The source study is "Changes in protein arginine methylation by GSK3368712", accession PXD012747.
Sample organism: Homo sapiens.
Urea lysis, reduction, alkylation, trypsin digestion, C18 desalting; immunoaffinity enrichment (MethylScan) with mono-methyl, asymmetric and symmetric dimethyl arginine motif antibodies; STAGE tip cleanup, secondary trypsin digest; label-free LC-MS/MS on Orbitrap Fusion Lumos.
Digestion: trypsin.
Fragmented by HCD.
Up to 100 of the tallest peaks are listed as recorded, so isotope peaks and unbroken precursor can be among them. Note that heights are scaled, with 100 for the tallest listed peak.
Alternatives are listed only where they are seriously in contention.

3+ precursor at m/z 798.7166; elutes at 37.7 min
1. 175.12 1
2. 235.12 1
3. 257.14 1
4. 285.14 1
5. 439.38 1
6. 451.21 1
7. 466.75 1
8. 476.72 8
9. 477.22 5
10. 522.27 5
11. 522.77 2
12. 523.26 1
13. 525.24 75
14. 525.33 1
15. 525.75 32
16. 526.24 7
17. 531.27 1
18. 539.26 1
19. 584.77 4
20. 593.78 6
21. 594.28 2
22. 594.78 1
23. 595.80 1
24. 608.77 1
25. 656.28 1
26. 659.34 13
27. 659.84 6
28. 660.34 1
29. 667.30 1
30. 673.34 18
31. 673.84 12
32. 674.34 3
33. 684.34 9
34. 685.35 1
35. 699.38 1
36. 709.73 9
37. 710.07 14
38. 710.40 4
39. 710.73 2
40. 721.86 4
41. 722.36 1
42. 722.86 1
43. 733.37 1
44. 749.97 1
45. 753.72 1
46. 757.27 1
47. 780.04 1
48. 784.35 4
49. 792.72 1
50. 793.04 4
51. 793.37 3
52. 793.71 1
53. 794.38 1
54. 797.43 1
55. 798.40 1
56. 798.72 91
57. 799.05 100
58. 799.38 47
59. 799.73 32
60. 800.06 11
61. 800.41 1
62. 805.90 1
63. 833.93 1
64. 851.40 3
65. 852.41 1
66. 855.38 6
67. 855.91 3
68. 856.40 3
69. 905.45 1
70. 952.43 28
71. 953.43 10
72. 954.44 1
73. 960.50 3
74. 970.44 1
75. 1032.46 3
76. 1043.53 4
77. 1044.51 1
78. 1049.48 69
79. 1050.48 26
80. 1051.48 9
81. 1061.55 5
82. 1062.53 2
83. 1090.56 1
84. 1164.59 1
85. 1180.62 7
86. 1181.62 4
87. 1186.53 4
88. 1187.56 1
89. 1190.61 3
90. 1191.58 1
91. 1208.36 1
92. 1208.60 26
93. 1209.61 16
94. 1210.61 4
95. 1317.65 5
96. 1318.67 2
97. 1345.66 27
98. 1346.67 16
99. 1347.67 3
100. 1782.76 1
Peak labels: {"175.12": "y1", "656.28": "y5", "784.35": "y7", "855.38": "y8", "952.43": "y9", "476.72": "y9++", "1049.48": "y10", "525.24": "y10++", "1186.53": "y11", "593.78": "y11++", "667.30": "y12++", "855.91": "y15++", "970.44": "y18++", "684.34": "b8", "960.50": "b10", "1061.55": "b11", "531.27": "b11++", "1208.60": "b12", "1345.66": "b13", "673.34": "b13++", "721.86": "b14++", "805.90": "b16++", "1032.46": "y10-NH3", "584.77": "y11-H2O++", "1043.53": "b11-H2O", "1044.51": "b11-NH3", "522.27": "b11-H2O++", "1190.61": "b12-H2O", "1191.58": "b12-NH3", "595.80": "b12-H2O++", "1180.62": "a12", "792.72": "precursor-H2O+++", "793.04": "precursor-NH3+++", "798.72": "precursor+++", "235.12": "HP internal", "257.14": "FH-CO internal", "285.14": "FH internal", "477.22": "y9++ iso1", "522.77": "b11-H2O++ iso1", "523.26": "b11-H2O++ iso2", "525.75": "y10++ iso1", "526.24": "y10++ iso2", "594.28": "y11++ iso1", "594.78": "y11++ iso2", "673.84": "b13++ iso1", "674.34": "b13++ iso2", "685.35": "b8 iso1", "722.36": "b14++ iso1", "722.86": "b14++ iso2", "793.37": "precursor-NH3+++ iso1", "793.71": "precursor-NH3+++ iso2", "799.05": "precursor+++ iso1", "799.38": "precursor+++ iso2", "856.40": "y15++ iso1", "953.43": "y9 iso1", "954.44": "y9 iso2", "1050.48": "y10 iso1", "1051.48": "y10 iso2", "1181.62": "a12 iso1", "1209.61": "b12 iso1", "1210.61": "b12 iso2", "1346.67": "b13 iso1", "1347.67": "b13 iso2"}
Candidates, best first:
#1 IGGGR(me)GGDLYTFHPPAGAGC(cam)TYR - very high, 99%
PTMs: methylation on R5 and carbamidomethylation on C20; Calculated monoisotopic mass: 2393.1335 Da; Precursor error: -2.3 ppm; Matched intensity: 85%; Taxon: Homo sapiens; Observed mass: 2393.128 Da